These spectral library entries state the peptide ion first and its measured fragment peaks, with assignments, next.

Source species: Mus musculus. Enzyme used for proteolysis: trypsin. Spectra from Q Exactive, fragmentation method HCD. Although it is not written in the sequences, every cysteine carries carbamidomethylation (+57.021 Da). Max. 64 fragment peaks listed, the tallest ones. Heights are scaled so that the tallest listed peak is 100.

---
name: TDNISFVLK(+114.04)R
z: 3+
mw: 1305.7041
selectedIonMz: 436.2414
peakList:
  - [530.340, 100, "y3+"]
  - [120.081, 78, "Imm-F"]
  - [417.255, 38, "y2+"]
  - [629.409, 33, "y4+"]
  - [863.508, 32, "y6+"]
  - [200.139, 28, "internal-NI-CO"]
  - [175.119, 28, "y1+"]
  - [331.123, 22, "b3+"]
  - [217.081, 19, "b2+"]
  - [776.479, 18, "y5+"]
  - [230.076, 15, "internal-DN"]
  - [189.087, 15, "a2+"]
  - [473.318, 13]
  - [110.072, 11]
  - [171.077, 11]
  - [235.107, 10, "internal-SF"]
  - [207.112, 10, "internal-SF-CO"]
  - [444.210, 9, "b4+"]
  - [129.102, 9]
  - [660.294, 9, "b6-H2O+"]
  - [228.133, 9, "internal-NI"]
  - [115.050, 9]
  - [201.123, 7, "internal-IS"]
  - [265.673, 7, "y3++"]
  - [416.213, 7, "a4+"]
  - [129.066, 7]
  - [136.075, 7]
  - [173.127, 7, "internal-IS-CO"]
  - [237.163, 7]
  - [531.237, 6, "b5+"]
  - [311.006, 6]
  - [731.706, 6]
  - [400.230, 4, "y2-NH3+"]
  - [315.165, 4, "internal-NIS"]
  - [360.234, 4]
  - [98.984, 4]
  - [806.481, 4]
  - [513.231, 4, "b5-H2O+"]
  - [257.117, 3]
  - [496.205, 3]
  - [661.283, 3, "b6-NH3+"]
  - [547.214, 3]
  - [678.307, 3, "b6+"]
  - [315.207, 3, "y4++"]
  - [141.101, 3]
  - [572.383, 3]
  - [514.216, 3, "b5-NH3+"]
  - [297.153, 3, "internal-NIS-H2O"]
  - [219.148, 3]
  - [433.169, 3]
  - [326.028, 3]
  - [1303.075, 3]
  - [183.113, 3, "internal-IS-H2O"]
  - [615.273, 2]
  - [495.301, 2]
  - [172.989, 2]
  - [209.079, 2]
  - [343.160, 2, "internal-DNI"]
  - [495.223, 2]
  - [633.284, 2]
  - [313.114, 2, "b3-H2O+"]
  - [102.055, 2]
  - [643.276, 2]
  - [416.296, 2]
Confidence: high, 99%